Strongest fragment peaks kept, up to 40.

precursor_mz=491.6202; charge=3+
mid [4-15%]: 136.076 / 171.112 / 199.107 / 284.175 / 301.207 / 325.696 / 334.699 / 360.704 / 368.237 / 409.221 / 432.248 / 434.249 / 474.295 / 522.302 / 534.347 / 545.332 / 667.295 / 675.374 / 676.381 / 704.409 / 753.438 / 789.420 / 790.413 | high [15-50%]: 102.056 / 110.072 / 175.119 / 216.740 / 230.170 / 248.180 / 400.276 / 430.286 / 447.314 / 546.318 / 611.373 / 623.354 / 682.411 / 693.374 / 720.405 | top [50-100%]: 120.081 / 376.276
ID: (+229.16)-AVPGGAAPTIFSR - confident
Mods: a TMT 6/10/11-plex tag on the N-terminus; Precursor error: +2.6 ppm; Bond coverage: 9 of 12; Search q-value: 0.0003; Order not fixed by the main ion series: P3-G5, F11-S12
Peaks accounted for: 175.119 (y1+); 409.221 (y3+); 522.302 (y4+); 623.354 (y5+); 720.405 (y6+); 360.704 (y6++); 301.207 (b1+); 400.276 (b2+); 611.373 (b5+); 682.411 (b6+); 753.438 (b7+); 171.112 (int. PT-CO); 199.107 (int. PT); 120.081 (imm. F); 230.170 (intact tag)

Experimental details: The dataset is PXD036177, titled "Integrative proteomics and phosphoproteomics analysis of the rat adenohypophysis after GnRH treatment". The sample was prepared from Rattus norvegicus. The sample: material: adenohypophysis; multiplexed conditions: negative control and GnRH (gonadorelin) treated. Digestion: trypsin. Spectra from Q Exactive HF, fragmentation method HCD.